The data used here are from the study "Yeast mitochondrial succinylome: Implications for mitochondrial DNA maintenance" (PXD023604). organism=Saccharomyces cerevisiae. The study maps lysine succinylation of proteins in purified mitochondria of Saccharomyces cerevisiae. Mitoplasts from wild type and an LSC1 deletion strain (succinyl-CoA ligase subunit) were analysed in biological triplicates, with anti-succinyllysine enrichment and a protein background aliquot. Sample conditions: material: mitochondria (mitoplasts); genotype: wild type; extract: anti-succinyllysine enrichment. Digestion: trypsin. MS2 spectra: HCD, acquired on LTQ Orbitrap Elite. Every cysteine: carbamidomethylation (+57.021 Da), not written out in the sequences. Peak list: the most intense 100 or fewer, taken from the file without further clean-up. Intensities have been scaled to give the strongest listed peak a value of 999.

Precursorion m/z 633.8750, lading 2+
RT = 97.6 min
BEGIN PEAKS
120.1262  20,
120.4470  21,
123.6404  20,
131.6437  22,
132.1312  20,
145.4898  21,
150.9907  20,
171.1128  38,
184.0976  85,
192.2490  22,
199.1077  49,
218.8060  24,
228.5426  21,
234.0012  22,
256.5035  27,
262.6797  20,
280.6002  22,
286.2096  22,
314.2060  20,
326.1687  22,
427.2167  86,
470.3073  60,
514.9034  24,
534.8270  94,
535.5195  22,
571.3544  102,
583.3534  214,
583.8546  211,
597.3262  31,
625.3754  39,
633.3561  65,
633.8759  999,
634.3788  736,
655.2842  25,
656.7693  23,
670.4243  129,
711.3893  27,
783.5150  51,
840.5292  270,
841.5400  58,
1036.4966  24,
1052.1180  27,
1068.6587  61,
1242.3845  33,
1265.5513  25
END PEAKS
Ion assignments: 171.1128 a2, 199.1077 b2, 314.2060 int LVT, 326.1687 int PK[Succinyl], 427.2167 b3, 470.3073 y4, 534.8270 y9^2, 571.3544 y5, 583.3534 y10^2, 583.8546 y10^2 M+1, 597.3262 b5, 633.8759 precursor^2, 634.3788 precursor^2 M+1, 670.4243 y6, 783.5150 y7, 840.5292 y8, 841.5400 y8 M+1, 1068.6587 y9
Assignment: TPK[Succinyl]GLVTPVVR
Match probability: 0.90
Not ruled out: none close
Mods: succinylation on K3
Formula: C57H99N15O17
Bonds covered: 7 of 10
From protein: Dihydrolipoyllysine-residue succinyltransferase component of 2-oxoglutarate dehydrogenase complex, mitochondrial (KGD2, P19262)
Taxon: Saccharomyces cerevisiae
Neutral mass: 1265.735 Da
Termini: one end was not made by the enzyme